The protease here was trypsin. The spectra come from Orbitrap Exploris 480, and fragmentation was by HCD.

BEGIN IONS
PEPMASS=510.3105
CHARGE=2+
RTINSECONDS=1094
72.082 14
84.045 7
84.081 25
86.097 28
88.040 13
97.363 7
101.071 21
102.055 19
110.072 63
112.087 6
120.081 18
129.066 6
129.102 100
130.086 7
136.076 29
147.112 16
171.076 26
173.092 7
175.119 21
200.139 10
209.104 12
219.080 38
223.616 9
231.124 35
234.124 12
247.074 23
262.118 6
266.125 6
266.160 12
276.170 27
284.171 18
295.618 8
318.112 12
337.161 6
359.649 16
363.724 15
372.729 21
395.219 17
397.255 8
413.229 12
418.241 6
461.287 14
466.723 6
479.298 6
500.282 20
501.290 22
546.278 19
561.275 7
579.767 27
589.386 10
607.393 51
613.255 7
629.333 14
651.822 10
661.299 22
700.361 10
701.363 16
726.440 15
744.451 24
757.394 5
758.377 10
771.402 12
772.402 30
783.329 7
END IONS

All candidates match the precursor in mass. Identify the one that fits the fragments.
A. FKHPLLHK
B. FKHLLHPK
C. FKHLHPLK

A

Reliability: secure
Peak assignments:
- y1, 147.112
- y2, 284.171
- y3, 397.255
- y5, 607.393
- y6, 744.451
- y6++, 372.729
- b2, 276.170
- b3, 413.229
- y1-H2O, 129.102
- y1-NH3, 130.086
- y2-H2O, 266.160
- b3-H2O, 395.219
- HPLL internal, 461.287
- K-NH3 immonium, 84.081
- L/I immonium, 86.097
- H immonium, 110.072
- F immonium, 120.081
Likely co-fragmented peptide: GAHAHEDYPERDDANWR [z=4] - b2 129.066, y1 175.119, b3 266.125, b4 337.161, y4 546.278, y5 661.299